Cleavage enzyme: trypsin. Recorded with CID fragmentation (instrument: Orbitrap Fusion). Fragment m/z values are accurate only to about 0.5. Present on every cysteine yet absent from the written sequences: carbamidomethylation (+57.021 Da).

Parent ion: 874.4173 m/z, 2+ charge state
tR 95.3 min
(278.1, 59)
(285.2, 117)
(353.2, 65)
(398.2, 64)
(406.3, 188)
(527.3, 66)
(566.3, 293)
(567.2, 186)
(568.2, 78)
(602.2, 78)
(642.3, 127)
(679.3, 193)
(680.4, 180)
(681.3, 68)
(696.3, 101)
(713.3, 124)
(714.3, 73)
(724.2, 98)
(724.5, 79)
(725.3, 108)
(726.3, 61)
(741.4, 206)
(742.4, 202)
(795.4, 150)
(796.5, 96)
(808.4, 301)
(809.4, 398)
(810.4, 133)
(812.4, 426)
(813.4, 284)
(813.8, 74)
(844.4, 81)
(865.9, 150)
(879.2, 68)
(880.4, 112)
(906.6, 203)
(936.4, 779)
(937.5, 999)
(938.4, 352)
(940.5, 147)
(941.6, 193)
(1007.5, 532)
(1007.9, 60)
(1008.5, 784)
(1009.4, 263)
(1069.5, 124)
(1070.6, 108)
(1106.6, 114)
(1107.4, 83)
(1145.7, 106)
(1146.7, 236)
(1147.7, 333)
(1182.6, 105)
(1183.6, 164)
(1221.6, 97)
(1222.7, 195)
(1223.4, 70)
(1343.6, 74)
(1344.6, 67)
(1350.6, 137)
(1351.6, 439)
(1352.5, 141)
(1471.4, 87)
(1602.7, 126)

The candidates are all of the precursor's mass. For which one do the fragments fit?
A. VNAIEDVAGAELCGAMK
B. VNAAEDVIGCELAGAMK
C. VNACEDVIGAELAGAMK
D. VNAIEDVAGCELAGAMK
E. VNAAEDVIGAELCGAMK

The answer is A. Ion matches (b and y): 20 for A, 6 for B, 3 for C, 14 for D and 12 for E.

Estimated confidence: secure
Fragment annotation: 278.1 y2; 285.2 b3; 398.2 b4; 406.3 y4; 527.3 b5; 566.3 y5; 602.2 y12-H2O++; 642.3 b6; 679.3 y6; 713.3 a7; 724.5 b7-NH3; 741.4 b7; 795.4 b8-NH3; 796.5 b8-NH3 M+1; 808.4 y7; 812.4 b8; 813.4 b8 M+1; 936.4 y9; 940.5 b10; 1007.5 y10; 1069.5 b11; 1106.6 y11; 1182.6 b12; 1221.6 y12; 1350.6 y13